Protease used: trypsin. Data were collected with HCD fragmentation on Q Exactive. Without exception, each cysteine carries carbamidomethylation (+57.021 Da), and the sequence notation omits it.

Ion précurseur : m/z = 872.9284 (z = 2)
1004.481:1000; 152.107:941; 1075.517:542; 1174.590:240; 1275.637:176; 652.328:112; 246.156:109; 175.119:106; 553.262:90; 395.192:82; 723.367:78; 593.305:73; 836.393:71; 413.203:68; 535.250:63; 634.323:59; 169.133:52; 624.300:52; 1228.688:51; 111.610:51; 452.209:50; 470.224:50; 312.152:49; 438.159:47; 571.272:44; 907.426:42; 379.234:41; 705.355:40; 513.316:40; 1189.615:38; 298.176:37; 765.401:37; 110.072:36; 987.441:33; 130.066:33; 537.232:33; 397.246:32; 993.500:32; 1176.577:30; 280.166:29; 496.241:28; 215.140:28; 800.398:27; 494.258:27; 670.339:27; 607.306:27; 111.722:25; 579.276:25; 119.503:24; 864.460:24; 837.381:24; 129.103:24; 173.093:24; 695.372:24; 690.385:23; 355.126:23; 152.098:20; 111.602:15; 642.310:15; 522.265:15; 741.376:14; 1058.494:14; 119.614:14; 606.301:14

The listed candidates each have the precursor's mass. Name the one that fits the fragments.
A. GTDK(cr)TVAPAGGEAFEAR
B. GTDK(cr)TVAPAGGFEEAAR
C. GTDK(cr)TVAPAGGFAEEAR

Answer: A

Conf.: firm
Fragment assignments: y1 = 175.119; y2 = 246.156; int K(cr)T-H2O = 280.166; int K(cr)T = 298.176; int K(cr)TV-H2O = 379.234; int TDK(cr)-H2O = 395.192; int K(cr)TV = 397.246; int TDK(cr) = 413.203; b4-H2O = 452.209; b4 = 470.224; y4 = 522.265; b5-H2O = 553.262; b5 = 571.272; y5 = 593.305; b6-H2O = 652.328; b6 = 670.339; b7-H2O = 723.367; b7 = 741.376; y8 = 836.393; y9 = 907.426; y10 = 1004.481; y11-NH3 = 1058.494; y11 = 1075.517; y12 = 1174.590; y13 = 1275.637